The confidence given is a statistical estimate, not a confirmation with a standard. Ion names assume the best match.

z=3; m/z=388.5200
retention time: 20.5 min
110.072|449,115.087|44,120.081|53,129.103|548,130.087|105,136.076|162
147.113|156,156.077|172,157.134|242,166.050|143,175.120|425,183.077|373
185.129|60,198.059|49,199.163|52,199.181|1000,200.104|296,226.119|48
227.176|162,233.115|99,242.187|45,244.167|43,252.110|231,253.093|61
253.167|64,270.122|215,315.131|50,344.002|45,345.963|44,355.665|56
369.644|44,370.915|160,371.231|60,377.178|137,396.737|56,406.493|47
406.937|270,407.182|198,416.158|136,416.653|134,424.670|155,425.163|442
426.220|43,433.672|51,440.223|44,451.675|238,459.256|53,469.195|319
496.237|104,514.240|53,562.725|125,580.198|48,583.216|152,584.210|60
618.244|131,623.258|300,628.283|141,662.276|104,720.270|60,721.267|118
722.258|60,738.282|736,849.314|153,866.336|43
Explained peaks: 110.072 [H immonium], 156.077 [y1], 157.134 [internal LA-28], 185.129 [internal LA], 199.181 [a2], 200.104 [internal AQ], 227.176 [b2], 252.110 [y2-18], 253.093 [y2-17], 270.122 [y2], 315.131 [internal AQD], 369.644 [y6(2+)], 407.182 [y3], 424.670 [y7-18(2+)], 425.163 [y7-17(2+)], 433.672 [y7(2+)], 469.195 [y8(2+)], 496.237 [b9-17(2+)], 623.258 [y5], 720.270 [y6-18], 721.267 [y6-17], 738.282 [y6], 849.314 [y7-17], 866.336 [y7]
Interpretation: LLAQDSEHNH - 0.99
PTMs: none; Monoisotopic mass: 1162.5367 Da; Share of listed intensity explained: 54%; Bonds covered: 7 of 9; Organism: Homo sapiens; Measured neutral mass: 1162.538 Da

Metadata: Species of origin: Homo sapiens. Fragment ions were generated by HCD.